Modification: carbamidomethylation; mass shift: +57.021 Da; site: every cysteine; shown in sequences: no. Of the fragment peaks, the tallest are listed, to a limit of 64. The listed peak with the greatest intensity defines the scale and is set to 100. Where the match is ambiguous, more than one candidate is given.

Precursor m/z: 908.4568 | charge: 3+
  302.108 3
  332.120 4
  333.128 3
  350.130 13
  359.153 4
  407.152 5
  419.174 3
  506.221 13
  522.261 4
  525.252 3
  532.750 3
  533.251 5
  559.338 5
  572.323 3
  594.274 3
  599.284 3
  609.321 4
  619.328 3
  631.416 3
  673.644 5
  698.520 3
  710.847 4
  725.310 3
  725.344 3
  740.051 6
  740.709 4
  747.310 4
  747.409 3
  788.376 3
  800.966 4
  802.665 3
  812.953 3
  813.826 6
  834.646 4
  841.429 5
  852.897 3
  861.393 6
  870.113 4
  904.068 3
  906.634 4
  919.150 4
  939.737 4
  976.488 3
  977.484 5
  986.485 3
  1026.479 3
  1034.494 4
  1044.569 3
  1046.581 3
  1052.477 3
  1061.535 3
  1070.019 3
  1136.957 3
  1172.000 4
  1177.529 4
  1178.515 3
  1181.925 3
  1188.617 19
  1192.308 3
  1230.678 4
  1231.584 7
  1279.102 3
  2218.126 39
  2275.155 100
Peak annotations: b(3)-H2O = 332.120 | b(3) = 350.130 | b(5) = 506.221 | y(24)^3+ = 870.113 | y(10) = 1231.584 | y(20) = 2218.126 | y(21) = 2275.155
Likeliest peptide: DSFVGPVAVVDGHVLPAPPFEMWEK
Estimated probability: 0.60
Runners-up: none in contention
Precursor neutral mass: 2722.349 Da

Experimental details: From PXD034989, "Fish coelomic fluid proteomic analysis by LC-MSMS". Digestion enzyme: trypsin. The instrument used was timsTOF Pro.